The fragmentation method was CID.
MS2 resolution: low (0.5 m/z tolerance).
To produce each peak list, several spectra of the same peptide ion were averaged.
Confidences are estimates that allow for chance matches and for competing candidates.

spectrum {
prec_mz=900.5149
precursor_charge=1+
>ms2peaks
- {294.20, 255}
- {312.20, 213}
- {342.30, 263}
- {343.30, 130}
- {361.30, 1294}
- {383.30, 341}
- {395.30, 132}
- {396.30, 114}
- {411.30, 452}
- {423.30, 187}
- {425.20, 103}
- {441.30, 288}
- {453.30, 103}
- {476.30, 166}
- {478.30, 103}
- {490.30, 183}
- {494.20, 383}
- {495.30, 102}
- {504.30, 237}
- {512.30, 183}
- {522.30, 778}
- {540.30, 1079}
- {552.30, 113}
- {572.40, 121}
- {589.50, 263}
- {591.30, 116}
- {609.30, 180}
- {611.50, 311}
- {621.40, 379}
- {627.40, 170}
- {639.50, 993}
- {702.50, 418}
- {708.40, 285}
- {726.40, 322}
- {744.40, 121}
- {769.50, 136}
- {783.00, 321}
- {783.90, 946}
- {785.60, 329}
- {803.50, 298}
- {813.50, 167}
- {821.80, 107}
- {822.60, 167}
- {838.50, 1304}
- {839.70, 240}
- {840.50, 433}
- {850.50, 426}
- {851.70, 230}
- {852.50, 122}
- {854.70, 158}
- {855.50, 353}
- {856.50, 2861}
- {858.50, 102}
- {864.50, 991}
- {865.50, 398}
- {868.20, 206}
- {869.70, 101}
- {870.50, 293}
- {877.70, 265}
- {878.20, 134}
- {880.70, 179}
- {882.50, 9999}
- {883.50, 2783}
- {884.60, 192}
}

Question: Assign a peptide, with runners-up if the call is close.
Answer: PTLVEVSR
How sure: very high, 99%
Runners-up: none in contention

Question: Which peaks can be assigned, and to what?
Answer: y3 = 361.30, b5-H2O = 522.30, b5 = 540.30, b6-H2O = 621.40, b6 = 639.50, b7-H2O = 708.40, y7 = 803.50, p-H2O = 882.50

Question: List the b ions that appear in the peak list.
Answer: b5 and b6.

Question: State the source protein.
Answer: Albumin (ALB, P02769), residues 444 to 451.